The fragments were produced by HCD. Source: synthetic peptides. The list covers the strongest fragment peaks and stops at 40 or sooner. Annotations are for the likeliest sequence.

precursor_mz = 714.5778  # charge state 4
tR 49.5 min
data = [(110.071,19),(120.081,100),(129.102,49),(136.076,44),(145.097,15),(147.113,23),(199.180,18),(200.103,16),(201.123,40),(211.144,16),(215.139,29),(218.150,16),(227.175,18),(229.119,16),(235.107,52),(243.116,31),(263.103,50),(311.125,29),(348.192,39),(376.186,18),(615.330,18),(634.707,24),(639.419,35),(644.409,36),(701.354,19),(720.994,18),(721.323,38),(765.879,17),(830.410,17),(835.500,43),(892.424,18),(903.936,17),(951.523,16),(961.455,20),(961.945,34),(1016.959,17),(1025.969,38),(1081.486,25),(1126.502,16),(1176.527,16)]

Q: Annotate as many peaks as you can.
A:
147.113,y1
218.150,y2
892.424,y7
701.354,y11^2+
765.879,y12^2+
830.410,y13^2+
903.936,y14^2+
961.455,y15^2+
1025.969,y16^2+
263.103,b2
376.186,b3
129.102,y1-H2O
201.123,y2-NH3
1016.959,y16-H2O^2+
1081.486,y17-NH3^2+
235.107,a2
348.192,a3
200.103,int. AQ
229.119,int. DI
110.071,imm(H)
120.081,imm(F)
136.076,imm(Y)

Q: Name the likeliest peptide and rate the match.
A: FDIETAQEDFEEHMIKYNAYYAK, probability 99%

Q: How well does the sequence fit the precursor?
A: Error in ppm: +0.9 (calculated m/z 714.5772).

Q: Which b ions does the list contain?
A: b2 and b3.

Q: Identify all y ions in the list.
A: y1, y2, y7, y11, y12, y13, y14, y15 and y16.

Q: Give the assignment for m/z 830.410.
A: The identity of the m/z 830.410 peak is y13^2+: the last 13 residues (EEHMIKYNAYYAK), charge 2+.